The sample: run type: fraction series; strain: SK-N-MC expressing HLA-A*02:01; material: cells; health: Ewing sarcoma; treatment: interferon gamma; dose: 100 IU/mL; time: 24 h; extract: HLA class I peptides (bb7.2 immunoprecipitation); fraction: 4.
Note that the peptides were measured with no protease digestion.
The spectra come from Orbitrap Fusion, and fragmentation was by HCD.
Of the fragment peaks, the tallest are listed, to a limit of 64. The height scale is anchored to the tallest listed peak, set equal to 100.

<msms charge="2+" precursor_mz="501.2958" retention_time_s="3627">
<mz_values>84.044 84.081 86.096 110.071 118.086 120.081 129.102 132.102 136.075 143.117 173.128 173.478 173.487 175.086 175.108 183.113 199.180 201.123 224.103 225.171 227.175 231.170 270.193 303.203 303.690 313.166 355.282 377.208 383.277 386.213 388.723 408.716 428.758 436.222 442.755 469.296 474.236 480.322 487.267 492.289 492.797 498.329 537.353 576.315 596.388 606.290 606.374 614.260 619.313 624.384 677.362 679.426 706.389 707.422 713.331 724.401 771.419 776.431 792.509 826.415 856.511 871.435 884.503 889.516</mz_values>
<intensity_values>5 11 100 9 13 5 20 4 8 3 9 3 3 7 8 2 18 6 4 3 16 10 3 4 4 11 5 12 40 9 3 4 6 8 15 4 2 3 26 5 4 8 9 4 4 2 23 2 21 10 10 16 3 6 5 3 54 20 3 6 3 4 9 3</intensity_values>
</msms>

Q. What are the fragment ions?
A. 118.09 = y_1, 231.17 = y_2, 619.31 = y_6, 270.19 = b_2, 383.28 = b_3, 537.35 = b_5, 624.38 = b_6, 771.42 = b_7, 386.21 = b_7++, 884.50 = b_8, 442.76 = b_8++, 606.37 = b_6-H2O, 303.69 = b_6-H2O++, 707.42 = b_7-CH4SO, 377.21 = b_7-H2O++, 355.28 = a_3, 596.39 = a_6, 856.51 = a_8, 469.30 = prec-CH4SO++, 492.29 = prec-H2O++, 199.18 = IL-CO internal, 227.18 = IL internal, 86.10 = imm(L/I)

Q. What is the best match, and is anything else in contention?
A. RILPGSM(ox)IV, confident, 99%

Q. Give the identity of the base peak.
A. m/z: 86.096 | Ion: imm(L/I) | Description: the immonium ion of leucine or isoleucine